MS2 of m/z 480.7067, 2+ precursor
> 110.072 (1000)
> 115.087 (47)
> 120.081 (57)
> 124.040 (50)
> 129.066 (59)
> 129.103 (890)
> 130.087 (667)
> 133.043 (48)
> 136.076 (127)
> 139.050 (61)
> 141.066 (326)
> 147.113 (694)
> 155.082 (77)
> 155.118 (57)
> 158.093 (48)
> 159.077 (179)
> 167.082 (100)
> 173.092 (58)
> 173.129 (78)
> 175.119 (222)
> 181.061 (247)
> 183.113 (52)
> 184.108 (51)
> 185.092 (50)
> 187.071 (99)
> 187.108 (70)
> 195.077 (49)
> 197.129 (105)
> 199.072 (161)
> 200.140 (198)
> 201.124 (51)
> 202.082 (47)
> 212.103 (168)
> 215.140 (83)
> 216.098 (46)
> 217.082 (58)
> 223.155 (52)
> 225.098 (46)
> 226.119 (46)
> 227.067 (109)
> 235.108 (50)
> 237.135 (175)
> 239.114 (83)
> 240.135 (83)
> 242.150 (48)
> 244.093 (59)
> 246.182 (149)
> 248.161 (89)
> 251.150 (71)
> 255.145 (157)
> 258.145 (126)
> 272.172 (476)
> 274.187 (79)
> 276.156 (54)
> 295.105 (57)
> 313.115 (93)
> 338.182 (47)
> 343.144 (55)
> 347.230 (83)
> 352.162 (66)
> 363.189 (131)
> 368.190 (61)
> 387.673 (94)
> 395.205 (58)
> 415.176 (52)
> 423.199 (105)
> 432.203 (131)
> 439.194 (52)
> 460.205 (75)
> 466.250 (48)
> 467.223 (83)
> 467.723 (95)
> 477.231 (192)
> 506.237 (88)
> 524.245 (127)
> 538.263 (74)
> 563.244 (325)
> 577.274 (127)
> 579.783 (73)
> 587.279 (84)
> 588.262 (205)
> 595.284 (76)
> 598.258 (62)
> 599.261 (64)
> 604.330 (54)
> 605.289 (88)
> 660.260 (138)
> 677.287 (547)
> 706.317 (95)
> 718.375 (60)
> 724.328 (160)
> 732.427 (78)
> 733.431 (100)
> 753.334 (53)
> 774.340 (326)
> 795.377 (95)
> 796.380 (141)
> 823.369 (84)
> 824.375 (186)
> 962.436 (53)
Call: GEPNMC[+57.0215]PR - near certain
Backbone bonds with an ion: 6 of 7
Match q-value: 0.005
Taxon: Mus musculus
Measured neutral mass: 959.399 Da
Labelled peaks: imm(C(cam)) (133.04); y1-NH3 (158.09); a2 (159.08); y1 (175.12); b2 (187.07); y2-NH3 (255.15); y2 (272.17); int PNM (343.14); y6 2+ (387.67); y3-NH3 (415.18); y3 (432.20); y4 (563.24); y5-NH3 (660.26); y5 (677.29); y6 (774.34)

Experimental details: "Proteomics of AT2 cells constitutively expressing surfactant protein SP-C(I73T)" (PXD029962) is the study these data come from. The specimen is from Mus musculus. Experimental condition: strain: C57BL/6J; material: isolated lung alveolar type 2 cells; genotype: Sftpc I73T knock-in with Emc3 deletion in AT2 cells (I73T/CreERT;Emc3 flox/flox). Proteins were digested with trypsin. Acquisition details: instrument Q Exactive HF, fragmentation HCD.